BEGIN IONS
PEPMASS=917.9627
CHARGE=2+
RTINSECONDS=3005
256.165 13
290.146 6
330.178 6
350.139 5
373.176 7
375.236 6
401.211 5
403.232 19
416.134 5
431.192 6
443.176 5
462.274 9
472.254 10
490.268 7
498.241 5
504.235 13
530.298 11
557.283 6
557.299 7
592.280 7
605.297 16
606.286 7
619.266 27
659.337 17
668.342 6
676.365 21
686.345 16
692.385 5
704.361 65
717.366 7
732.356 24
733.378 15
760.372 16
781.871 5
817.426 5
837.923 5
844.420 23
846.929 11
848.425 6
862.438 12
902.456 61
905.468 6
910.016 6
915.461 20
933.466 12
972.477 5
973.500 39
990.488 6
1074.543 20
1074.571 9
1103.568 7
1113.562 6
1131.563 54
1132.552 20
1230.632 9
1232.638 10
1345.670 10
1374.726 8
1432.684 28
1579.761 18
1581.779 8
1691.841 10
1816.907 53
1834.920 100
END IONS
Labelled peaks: 256.17 (b3), 290.15 (y2), 375.24 (a4), 403.23 (b4), 462.27 (a5), 472.25 (b5-H2O), 490.27 (b5), 504.24 (y4), 557.28 (y11-H2O²⁺), 605.30 (b6), 619.27 (y5), 676.37 (a7), 686.35 (b7-H2O), 704.36 (b7), 732.36 (y6), 781.87 (y15-NH3²⁺), 837.92 (y16-H2O²⁺), 844.42 (b9-H2O), 846.93 (y16²⁺), 862.44 (b9), 902.46 (y8), 905.47 (a10), 915.46 (b10-H2O), 933.47 (b10), 972.48 (b11-H2O), 973.50 (y9), 990.49 (b11), 1074.54 (y10), 1103.57 (b12), 1113.56 (y11-H2O), 1131.56 (y11), 1230.63 (y12), 1345.67 (y13), 1432.68 (y14), 1579.76 (y15), 1834.92 (precursor)
Leading candidate: AALFSDVGTAGLLDDVDR
Estimated confidence: 0.99
Chemical formula: C79H127N21O29
Matched intensity: 72%
Backbone bonds with an ion: 14 of 17
Protein match: Outer membrane protein assembly factor BamA (bamA, A0A0H3C9L0)
Protein positions: 708-725
Protein's organism: Caulobacter vibrioides
Observed mass: 1833.911 Da
Order not shown by the fragments: D15-V16, D17-R18

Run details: The sample material stems from Caulobacter vibrioides NA1000. Conditions of this sample: strain: NA1000; medium: PYE. The protease used was trypsin. What were the spectra measured on? timsTOF Pro.